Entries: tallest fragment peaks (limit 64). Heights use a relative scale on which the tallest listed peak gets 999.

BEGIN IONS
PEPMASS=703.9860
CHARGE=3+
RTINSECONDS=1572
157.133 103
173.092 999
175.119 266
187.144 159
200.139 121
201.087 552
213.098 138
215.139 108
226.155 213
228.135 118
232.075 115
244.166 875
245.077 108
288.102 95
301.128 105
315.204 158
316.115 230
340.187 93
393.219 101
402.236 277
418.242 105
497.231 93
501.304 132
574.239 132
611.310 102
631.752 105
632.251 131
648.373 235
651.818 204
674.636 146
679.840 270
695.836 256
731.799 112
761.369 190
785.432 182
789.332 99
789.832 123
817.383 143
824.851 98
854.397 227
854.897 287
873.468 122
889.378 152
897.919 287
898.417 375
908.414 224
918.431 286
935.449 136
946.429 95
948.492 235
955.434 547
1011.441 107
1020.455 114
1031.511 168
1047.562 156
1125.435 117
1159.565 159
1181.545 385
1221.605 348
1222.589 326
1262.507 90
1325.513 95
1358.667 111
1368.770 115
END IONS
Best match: AEDSGEYHC(+71.04)VYHFVSAPK - 0.90
Formula: C94H132N24O30S
Calculated monoisotopic mass: 2108.9262 Da
Precursor mass error: +4.7 ppm
Share of listed intensity explained: 60%
Bond coverage: 14 of 17
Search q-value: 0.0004
Protein match: Neuroplastin (NPTN, Q9Y639)
Position in protein: 210-227
Stretches of unproven order: A1-E2, G5-E6, P17-K18
Annotation: a2 173.092, b2 201.087, y2-H2O 226.155, y2 244.166, ED internal 245.077, YH internal 301.128, y3 315.204, b3 316.115, y7^2+ 393.219, y4 402.236, y5 501.304, y10^2+ 611.310, y6 648.373, y11^2+ 679.840, y12^2+ 761.369, y7 785.432, y13-NH3^2+ 817.383, y14^2+ 854.397, y14^2+ isotope 854.897, b15-H2O^2+ 889.378, y15^2+ 897.919, y15^2+ isotope 898.417, y16-H2O^2+ 946.429, y8 948.492, y16^2+ 955.434, y17-NH3^2+ 1011.441, y9 1047.562, y10 1221.605, b11 1325.513, y11 1358.667

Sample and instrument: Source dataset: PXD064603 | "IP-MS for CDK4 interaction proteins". Biological source: Homo sapiens. Sample details: strain: HEK-293T; material: cells; genotype: Flag empty vector; treatment: anti-Flag immunoprecipitation; time: 48 h after transfection; extract: Flag M2-agarose pull-down, SDS-PAGE. Proteolytic enzyme: trypsin. The peptide ions were fragmented by HCD; the mass spectrometer was Orbitrap Fusion Lumos.